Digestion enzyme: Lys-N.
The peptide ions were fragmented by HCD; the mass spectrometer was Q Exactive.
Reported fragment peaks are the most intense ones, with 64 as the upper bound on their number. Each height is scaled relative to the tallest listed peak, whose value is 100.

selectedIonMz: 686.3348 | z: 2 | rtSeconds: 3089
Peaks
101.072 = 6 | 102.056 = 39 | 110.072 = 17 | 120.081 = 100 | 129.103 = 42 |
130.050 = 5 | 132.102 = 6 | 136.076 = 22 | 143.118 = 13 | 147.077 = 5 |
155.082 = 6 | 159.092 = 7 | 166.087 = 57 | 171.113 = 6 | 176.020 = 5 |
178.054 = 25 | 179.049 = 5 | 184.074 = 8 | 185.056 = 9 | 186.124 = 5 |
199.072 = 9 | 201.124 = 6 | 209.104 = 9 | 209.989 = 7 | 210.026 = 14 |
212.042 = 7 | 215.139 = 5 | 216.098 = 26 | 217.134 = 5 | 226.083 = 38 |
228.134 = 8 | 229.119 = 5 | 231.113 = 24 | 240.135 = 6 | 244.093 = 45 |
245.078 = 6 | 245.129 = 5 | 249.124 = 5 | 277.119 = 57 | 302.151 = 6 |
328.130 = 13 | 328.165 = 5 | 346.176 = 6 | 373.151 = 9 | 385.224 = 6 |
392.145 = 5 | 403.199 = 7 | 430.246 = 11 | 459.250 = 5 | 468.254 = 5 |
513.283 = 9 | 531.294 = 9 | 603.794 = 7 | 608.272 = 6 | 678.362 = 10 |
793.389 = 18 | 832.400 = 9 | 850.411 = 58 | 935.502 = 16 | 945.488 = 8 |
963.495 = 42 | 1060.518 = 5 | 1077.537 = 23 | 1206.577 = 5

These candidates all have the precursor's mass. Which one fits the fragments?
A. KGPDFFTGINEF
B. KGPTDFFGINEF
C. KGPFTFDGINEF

KGPFTFDGINEF, choice C. b and y ion matches: 8 for A, 8 for B and 11 for C.

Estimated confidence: 99%
Assigned peaks: 120.08 -> immonium F, 850.41 -> b8+, 277.12 -> y2-H2O+, 166.09 -> y1+, 244.09 -> int(NE), 963.50 -> b9+, 102.06 -> immonium E, 226.08 -> int(NE-H2O), 216.10 -> int(NE-CO), 231.11 -> int(FT-H2O), 1077.54 -> b10+, 793.39 -> b7+, 935.50 -> a9+, 143.12 -> int(GI-CO), 430.25 -> b4+, 678.36 -> b6+, 531.29 -> b5+, 513.28 -> b5-H2O+, 832.40 -> b8-H2O+, 945.49 -> b9-H2O+, 228.13 -> int(IN), 403.20 -> int(GPFT), 603.79 -> b11++, 155.08 -> int(GP), 302.15 -> int(GPF), 346.18 -> int(PFT), 608.27 -> int(PFTFD), 171.11 -> int(GI), 392.15 -> y3-NH3+, 249.12 -> int(FT), 328.17 -> int(PFT-H2O), 245.13 -> int(PF), 186.12 -> b2+, 1206.58 -> b11+, 217.13 -> int(PF-CO), 1060.52 -> b10-NH3+